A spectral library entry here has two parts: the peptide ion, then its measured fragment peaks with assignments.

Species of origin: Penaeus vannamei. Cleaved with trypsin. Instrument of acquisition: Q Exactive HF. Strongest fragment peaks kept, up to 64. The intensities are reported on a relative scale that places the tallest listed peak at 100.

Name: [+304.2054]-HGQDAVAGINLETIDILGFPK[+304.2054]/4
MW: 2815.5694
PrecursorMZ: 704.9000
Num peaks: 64
102.055 5 imm(E)
143.101 6
145.099 8
187.144 8 TI-CO internal
201.123 6 ID-CO internal
201.182 13
213.087 5
215.139 6 TI internal
219.192 16
225.025 19
228.134 12 IN internal
229.117 6 ID internal
274.687 30 y2++
285.155 5 GIN internal
305.210 7 cleaved tag
326.172 7
330.165 12 TID internal
348.222 4 y3++
357.176 5 NLE internal
371.691 14 b4++
407.209 28 b5++
442.268 8 b1+
442.744 8
443.252 4 TIDI internal
451.315 30 y1+
456.744 19 b6++
459.209 5 ETID internal
460.922 7
461.251 6
489.780 9
492.262 20 b7++
506.282 5
520.773 65 b8++
525.297 9
531.612 4
534.274 6
537.616 4
547.366 6
548.368 100 y2+
563.318 7
577.316 20 b9++
633.834 5
634.337 72 b10++
667.366 6
690.879 27 b11++
695.438 10 y3+
742.377 5 b4+
752.458 41 y4+
755.399 16 b12++
780.452 5
788.405 5
796.919 25 b13-H2O++
805.924 7 b13++
806.429 7 b13++ isotope
813.415 9 b5+
865.540 11 y5+
911.469 4 b15-NH3++
912.480 19 b6+
919.980 14 b15++
978.583 4
983.521 11 b7+
1040.542 12 b8+
1153.629 13 b9+
1267.665 5 b10+
Match probability: 99%